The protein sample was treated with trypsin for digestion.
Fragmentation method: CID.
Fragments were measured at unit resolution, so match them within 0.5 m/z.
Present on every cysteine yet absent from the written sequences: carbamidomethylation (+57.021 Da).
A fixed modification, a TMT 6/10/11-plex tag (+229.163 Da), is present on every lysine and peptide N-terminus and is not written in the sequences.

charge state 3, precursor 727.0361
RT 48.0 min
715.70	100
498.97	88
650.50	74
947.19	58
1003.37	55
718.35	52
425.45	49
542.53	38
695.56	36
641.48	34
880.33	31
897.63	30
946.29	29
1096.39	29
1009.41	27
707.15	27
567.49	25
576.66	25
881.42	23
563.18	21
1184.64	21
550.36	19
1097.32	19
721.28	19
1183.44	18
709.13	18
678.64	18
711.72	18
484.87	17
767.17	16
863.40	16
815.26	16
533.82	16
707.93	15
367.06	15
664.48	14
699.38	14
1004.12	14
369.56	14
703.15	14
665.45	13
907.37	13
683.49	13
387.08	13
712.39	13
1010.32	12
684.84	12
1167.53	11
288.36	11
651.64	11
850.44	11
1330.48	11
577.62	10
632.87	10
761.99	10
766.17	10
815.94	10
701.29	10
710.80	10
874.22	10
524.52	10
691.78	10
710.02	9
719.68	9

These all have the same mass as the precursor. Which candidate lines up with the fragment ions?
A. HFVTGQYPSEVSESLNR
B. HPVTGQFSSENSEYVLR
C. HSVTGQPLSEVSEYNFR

B

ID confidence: 99%
Peak annotations: b7^2+ at 498.97 | b10^2+ at 650.50 | b16^2+ at 1003.37 | b6^2+ at 425.45 | b8^2+ at 542.53 | b10-18^2+ at 641.48 | y7 at 880.33 | b15^2+ at 946.29 | y9 at 1096.39 | y8 at 1009.41 | b11^2+ at 707.15 | b9-18^2+ at 576.66 | b3 at 563.18 | y4 at 550.36 | y9 M+1 at 1097.32 | b5 at 721.28 | y10 at 1183.44 | b13^2+ at 815.26 | b1 at 367.06 | y16^2+ at 907.37 | y3 at 387.08 | y8 M+1 at 1010.32 | y11 at 1330.48 | y6 at 766.17